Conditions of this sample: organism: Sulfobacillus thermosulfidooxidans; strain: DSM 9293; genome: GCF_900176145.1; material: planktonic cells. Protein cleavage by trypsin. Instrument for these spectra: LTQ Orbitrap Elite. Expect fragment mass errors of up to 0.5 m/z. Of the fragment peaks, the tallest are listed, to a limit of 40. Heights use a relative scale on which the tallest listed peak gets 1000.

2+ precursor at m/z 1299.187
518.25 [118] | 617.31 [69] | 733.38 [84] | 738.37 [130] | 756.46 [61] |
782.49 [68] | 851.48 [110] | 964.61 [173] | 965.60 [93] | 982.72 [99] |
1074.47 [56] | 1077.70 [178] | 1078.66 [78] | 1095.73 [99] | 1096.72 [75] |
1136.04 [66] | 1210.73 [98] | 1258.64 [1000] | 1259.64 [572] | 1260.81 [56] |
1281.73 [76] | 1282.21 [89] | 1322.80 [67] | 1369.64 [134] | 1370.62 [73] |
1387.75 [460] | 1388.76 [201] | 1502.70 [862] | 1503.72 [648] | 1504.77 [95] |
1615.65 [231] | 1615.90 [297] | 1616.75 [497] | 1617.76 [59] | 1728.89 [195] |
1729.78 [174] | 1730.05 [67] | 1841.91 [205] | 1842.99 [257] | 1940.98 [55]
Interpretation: TLLTGGNVLLLDEPSNDLDVETLR (prob. 90%)
Molecular formula: C112H189N29O41
Theoretical neutral mass: 2596.3596 Da
Matched intensity: 80%
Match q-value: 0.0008
Order taken from the database: T1-L3, T4-N7, P14-S15, N16-D19, E21-R24
Ions assigned:
ion	m/z
y4	518.25
y5	617.31
b8-18	738.37
b8	756.46
b9-18	851.48
b10-18	964.61
b10	982.72
y9	1074.47
b11-18	1077.70
b11	1095.73
b11 iso1	1096.72
y21(2+)	1136.04
b12	1210.73
y11	1258.64
y11 iso1	1259.64
b13-17	1322.80
y12-18	1369.64
y12	1387.75
y12 iso1	1388.76
y13	1502.70
y13 iso1	1503.72
y14	1615.90
y15	1728.89
y15 iso1	1729.78
y16	1841.91
y16 iso1	1842.99
y17	1940.98